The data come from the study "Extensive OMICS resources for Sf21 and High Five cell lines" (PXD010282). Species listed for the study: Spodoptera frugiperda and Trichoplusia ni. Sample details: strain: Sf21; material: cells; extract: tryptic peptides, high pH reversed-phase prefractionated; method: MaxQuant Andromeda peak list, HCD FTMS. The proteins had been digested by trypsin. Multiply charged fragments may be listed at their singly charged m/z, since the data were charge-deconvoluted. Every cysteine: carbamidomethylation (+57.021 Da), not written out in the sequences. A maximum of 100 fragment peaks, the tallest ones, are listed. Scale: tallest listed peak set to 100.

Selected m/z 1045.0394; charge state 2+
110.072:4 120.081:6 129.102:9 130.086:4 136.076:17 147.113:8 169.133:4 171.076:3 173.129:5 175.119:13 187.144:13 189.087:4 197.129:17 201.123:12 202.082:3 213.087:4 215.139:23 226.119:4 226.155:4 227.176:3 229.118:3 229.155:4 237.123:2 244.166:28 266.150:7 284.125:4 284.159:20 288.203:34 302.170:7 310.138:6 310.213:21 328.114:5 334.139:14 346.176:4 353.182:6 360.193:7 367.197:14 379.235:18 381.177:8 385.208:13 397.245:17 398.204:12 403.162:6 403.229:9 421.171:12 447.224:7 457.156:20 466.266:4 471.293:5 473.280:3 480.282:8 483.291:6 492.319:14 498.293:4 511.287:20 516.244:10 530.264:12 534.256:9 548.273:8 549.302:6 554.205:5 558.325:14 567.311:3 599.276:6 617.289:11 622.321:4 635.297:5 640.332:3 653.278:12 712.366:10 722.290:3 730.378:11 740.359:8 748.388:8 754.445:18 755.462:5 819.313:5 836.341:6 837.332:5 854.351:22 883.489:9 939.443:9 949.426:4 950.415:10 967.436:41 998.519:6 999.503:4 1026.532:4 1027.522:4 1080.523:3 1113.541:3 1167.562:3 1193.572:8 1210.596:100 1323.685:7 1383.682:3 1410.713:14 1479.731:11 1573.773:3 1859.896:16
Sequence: ITISTYSIPDDEPVSNIPK
Match confidence: 0.99
Elemental formula: C93H149N21O33; Calculated monoisotopic mass: 2088.0627 Da; Mass error: +0.8 ppm; Intensity explained: 47%; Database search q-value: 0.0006; Neutral mass: 2088.064 Da
Fragment annotation: y11 (1210.596) | y2 (244.166) | b2 (215.139) | b3-H2O (310.213) | internal PVS (284.159) | internal PVSNI (511.287) | internal PDDE (457.156) | y7 (754.445) | b4-H2O (397.245) | b2-H2O (197.129) | immonium Y (136.076) | y13 (1410.713) | y5 (558.325) | a2 (187.144) | internal PDDEPV (653.278) | internal PVSN (398.204) | y1-H2O (129.102) | y8 (883.489) | y1 (147.113) | y11-NH3 (1193.572) | b7-H2O (748.388) | y10-H2O(2+) (548.273) | y12 (1323.685) | internal TIS (302.170) | internal PVS-H2O (266.150) | y9 (998.519) | y4 (471.293) | internal PDD (328.114) | y1-NH3 (130.086) | y2-H2O (226.155) | b5-H2O (498.293) | y10 (1113.541) | y14 (1573.773)